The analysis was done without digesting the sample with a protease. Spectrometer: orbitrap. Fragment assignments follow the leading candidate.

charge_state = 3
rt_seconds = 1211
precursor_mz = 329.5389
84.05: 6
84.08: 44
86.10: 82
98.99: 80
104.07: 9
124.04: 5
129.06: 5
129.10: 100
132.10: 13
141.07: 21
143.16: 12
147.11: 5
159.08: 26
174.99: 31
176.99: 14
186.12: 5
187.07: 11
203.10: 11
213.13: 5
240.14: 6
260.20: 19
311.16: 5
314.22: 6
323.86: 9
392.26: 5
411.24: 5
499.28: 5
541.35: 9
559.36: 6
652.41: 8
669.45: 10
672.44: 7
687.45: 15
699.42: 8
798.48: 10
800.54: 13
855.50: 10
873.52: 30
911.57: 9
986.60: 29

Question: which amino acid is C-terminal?
It is leucine or isoleucine (L/I).

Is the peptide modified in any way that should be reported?
The answer is no.

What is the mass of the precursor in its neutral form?
Computed: 985.595 Da. Method: (m/z − 1.00728) × 3.

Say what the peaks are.
y1 (132.10) | y2 (260.20) | y6 (672.44) | y7 (800.54) | b2 (187.07) | b8 (855.50) | y7-NH3^2+ (392.26) | y8-H2O (911.57) | a2 (159.08) | precursor-NH3^3+ (323.86) | precursor (986.60) | KGK internal (314.22) | imm. E-H2O (84.05) | imm. K-NH3 (84.08) | imm. L/I (86.10)

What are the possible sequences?
#1 GEKGKNIKI (probable, 85%)
#2 GELTVRAKL (outside chance, 10%)
More than one peptide fits the precursor and some of the fragments.

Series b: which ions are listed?
b2 and b8.